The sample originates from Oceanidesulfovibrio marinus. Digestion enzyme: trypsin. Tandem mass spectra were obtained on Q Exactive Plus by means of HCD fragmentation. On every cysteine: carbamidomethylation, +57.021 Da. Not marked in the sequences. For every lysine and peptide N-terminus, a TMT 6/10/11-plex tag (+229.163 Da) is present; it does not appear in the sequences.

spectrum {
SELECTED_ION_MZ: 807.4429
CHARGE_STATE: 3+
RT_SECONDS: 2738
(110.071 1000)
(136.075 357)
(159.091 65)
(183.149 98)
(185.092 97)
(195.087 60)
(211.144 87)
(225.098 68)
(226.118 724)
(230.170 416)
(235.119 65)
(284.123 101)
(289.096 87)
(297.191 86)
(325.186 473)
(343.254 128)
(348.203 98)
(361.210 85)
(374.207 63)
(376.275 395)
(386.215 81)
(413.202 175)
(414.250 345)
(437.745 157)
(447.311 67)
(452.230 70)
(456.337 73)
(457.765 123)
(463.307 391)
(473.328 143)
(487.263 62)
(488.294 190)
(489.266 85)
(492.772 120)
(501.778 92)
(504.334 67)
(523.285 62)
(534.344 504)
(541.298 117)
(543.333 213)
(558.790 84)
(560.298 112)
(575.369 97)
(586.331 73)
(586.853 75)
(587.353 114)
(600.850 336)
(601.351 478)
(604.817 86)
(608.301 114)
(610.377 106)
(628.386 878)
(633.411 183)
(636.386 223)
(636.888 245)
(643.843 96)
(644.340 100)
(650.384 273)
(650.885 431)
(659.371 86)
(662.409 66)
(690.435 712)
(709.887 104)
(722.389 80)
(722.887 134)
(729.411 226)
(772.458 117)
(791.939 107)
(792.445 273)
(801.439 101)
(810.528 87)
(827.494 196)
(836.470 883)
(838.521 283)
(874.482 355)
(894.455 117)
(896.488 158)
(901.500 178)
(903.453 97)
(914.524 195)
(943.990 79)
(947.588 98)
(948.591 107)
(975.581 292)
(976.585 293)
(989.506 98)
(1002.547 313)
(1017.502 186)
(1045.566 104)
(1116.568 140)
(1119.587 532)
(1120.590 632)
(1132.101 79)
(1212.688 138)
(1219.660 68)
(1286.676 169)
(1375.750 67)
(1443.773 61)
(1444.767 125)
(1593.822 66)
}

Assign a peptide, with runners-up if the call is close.
MQLGIETPLYMSHGVASK
Estimated probability: 99%
Lower-ranked matches: none

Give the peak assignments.
110.071 (immonium H); 136.075 (immonium Y); 230.170 (cleaved tag); 361.210 (b1); 374.207 (PLY internal); 376.275 (y1); 414.250 (y6^2); 457.765 (y7^2); 463.307 (y2); 489.266 (b2); 523.285 (y8^2); 534.344 (y3); 604.817 (y9^2); 633.411 (y4); 659.371 (b4); 690.435 (y5); 709.887 (y11^2); 772.458 (b5); 801.439 (parent-18^3); 827.494 (y6); 894.455 (b14^2); 901.500 (b6); 914.524 (y7); 943.990 (b15^2); 1002.547 (b7); 1045.566 (y8); 1212.688 (b9); 1375.750 (b10); 1593.822 (b12)
Probable second peptide in the scan: LLGDPIHPQVPADPEFSK, 3+, precursor 806.79. Ions: 456.337 (b2); 610.377 (y3); 628.386 (b4); 836.470 (y5); 838.521 (b6); 975.581 (b7); 1119.587 (y8); 1443.773 (y11)